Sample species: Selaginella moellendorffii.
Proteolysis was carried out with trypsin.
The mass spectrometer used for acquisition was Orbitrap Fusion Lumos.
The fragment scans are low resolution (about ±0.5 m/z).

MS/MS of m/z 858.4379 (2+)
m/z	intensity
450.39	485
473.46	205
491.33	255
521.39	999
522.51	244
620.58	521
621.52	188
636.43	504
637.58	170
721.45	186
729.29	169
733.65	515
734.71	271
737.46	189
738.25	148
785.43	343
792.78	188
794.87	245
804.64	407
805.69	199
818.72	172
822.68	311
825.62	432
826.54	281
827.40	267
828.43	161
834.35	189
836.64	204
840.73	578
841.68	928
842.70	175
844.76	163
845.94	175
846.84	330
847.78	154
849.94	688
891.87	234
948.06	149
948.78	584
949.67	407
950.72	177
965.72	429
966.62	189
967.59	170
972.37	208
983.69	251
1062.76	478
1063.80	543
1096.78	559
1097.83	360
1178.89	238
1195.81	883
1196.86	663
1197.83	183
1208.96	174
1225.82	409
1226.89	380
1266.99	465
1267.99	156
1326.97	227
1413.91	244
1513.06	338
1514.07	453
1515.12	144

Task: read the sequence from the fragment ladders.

Neutral precursor mass: 1714.861 Da, from m/z 858.4379 at charge 2+.

The y-ion series, read from the C-terminus, with a start of 19.018 (water plus a proton):
y 450.39: +431.37 = residues not identified by this step
y 521.39: +71.00 = A
y 620.58: +99.19 = V
y 733.65: +113.07 = L/I
y 804.64: +70.99 = A
y 948.78: +144.14 = possibly G + S (order not shown)
y 1062.76: +113.98 = N
y 1225.82: +163.06 = Y
y 1326.97: +101.15 = T
From the final y ion to the full peptide (MH+): 388.90 = residues not identified by this step

b fragments, read from the N-terminus, starting with one proton (1.007):
b 491.33: +490.32 = residues not identified by this step
b 825.62: +334.29 = residues not identified by this step
b 983.69: +158.07 = possibly A + S, or G + T (order not shown)
b 1096.78: +113.09 = L/I
b 1195.81: +99.03 = V
b 1413.91: +218.10 = possibly A + F, or A + M(+15.99), or C + D, or M + S (order not shown)
b 1513.06: +99.15 = V
The whole peptide (MH+ - H2O) lies 184.80 above the last b ion, matching possibly A + N, or G + K/Q (order not shown)

From b 825.62, y 948.78 and the neutral mass: 57.52 = G
From b 825.62, y 804.64 and the neutral mass: 86.62 = S
From b 1413.91, y 450.39 and the neutral mass: 147.42 = perhaps F, or M(+15.99)

Partial sequence: <388.90>TYNGSALVA<147.42>V<184.80>. Mass does not tell L from I, so L stands for either.

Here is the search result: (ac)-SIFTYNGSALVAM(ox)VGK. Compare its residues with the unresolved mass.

(ac)-SIF accounts for the 388.90 gap (calc. 389.195).
M(ox) accounts for the 147.42 gap (calc. 147.035).
GK accounts for the 184.80 gap (calc. 185.116).
Its calculated mass is 1714.860 Da, and the precursor gives 1714.861.

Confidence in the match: 99%
Peak assignments: 450.39 -> y4, 521.39 -> y5, 620.58 -> y6, 733.65 -> y7, 804.64 -> y8, 948.78 -> y10, 1062.76 -> y11, 1225.82 -> y12, 1326.97 -> y13, 491.33 -> b4, 825.62 -> b7, 983.69 -> b9, 1096.78 -> b10, 1195.81 -> b11, 1413.91 -> b13, 1513.06 -> b14, 473.46 -> b4-H2O, 636.43 -> b5-H2O, 522.51 -> y5 13C, 621.52 -> y6 13C, 637.58 -> b5-H2O 13C, 734.71 -> y7 13C, 805.69 -> y8 13C, 826.54 -> b7 13C, 949.67 -> y10 13C, 1097.83 -> b10 13C, 1196.86 -> b11 13C, 1226.89 -> y12 13C